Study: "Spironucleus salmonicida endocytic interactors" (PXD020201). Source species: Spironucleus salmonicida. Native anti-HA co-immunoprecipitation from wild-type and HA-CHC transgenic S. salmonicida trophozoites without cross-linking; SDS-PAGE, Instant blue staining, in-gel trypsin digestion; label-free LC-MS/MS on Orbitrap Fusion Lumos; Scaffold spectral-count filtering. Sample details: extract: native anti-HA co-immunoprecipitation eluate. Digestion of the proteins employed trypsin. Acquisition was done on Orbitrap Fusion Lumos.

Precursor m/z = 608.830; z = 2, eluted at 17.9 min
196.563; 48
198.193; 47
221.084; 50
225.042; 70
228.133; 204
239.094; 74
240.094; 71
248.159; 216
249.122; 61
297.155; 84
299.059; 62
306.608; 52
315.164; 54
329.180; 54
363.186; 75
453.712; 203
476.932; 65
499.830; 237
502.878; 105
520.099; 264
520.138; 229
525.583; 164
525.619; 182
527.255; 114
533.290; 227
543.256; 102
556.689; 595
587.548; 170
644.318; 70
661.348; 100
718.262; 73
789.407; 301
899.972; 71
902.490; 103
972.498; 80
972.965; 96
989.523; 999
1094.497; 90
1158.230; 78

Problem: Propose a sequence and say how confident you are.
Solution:
#1 VQSIQQGIDTK, high

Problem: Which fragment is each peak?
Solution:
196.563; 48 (none)
198.193; 47 (none)
221.084; 50 (none)
225.042; 70 (none)
228.133; 204 (b2)
239.094; 74 (none)
240.094; 71 (none)
248.159; 216 (y2)
249.122; 61 (none)
297.155; 84 (b3-H2O)
299.059; 62 (none)
306.608; 52 (none)
315.164; 54 (b3)
329.180; 54 (internal QSI)
363.186; 75 (y3)
453.712; 203 (none)
476.932; 65 (none)
499.830; 237 (none)
502.878; 105 (none)
520.099; 264 (none)
520.138; 229 (none)
525.583; 164 (none)
525.619; 182 (none)
527.255; 114 (none)
533.290; 227 (y5)
543.256; 102 (none)
556.689; 595 (none)
587.548; 170 (none)
644.318; 70 (y6-NH3)
661.348; 100 (y6)
718.262; 73 (none)
789.407; 301 (y7)
899.972; 71 (none)
902.490; 103 (y8)
972.498; 80 (y9-NH3)
972.965; 96 (none)
989.523; 999 (y9)
1094.497; 90 (none)
1158.230; 78 (none)